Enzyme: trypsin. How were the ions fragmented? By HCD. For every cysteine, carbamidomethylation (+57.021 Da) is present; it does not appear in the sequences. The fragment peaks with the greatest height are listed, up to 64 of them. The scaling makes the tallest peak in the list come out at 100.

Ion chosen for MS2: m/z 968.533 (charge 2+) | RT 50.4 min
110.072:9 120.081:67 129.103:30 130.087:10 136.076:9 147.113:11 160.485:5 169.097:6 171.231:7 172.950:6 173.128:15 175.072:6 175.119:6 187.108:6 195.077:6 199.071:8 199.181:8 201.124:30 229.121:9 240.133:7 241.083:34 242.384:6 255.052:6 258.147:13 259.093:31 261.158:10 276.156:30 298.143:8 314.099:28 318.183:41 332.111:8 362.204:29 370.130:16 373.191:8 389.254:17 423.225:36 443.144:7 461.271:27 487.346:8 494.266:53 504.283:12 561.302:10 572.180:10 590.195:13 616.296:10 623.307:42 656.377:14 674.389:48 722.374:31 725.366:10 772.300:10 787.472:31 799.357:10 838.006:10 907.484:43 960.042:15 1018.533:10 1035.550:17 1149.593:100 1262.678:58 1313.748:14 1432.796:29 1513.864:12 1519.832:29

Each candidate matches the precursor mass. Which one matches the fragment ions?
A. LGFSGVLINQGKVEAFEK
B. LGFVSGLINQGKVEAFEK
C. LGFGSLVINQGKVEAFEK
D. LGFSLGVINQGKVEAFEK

Option: B; peptide: LGFVSGLINQGKVEAFEK. b and y ions that find a matching peak: 16 for A, 18 for B, 15 for C and 15 for D.

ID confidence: almost certain
Annotation: 120.081 F immonium | 129.103 y1-H2O+ | 130.087 y1-NH3+ | 147.113 y1+ | 169.097 int(VS-H2O) | 187.108 int(VS) | 201.124 int(VE-CO) | 229.121 int(VE) | 258.147 y2-H2O+ | 276.156 y2+ | 318.183 b3+ | 423.225 y3+ | 494.266 y4+ | 504.283 b5+ | 561.302 b6+ | 623.307 y5+ | 656.377 b7-H2O+ | 674.389 b7+ | 722.374 y6+ | 787.472 b8+ | 907.484 y8+ | 1018.533 y9-NH3+ | 1035.550 y9+ | 1149.593 y10+ | 1262.678 y11+ | 1313.748 b13+ | 1432.796 y13+ | 1519.832 y14+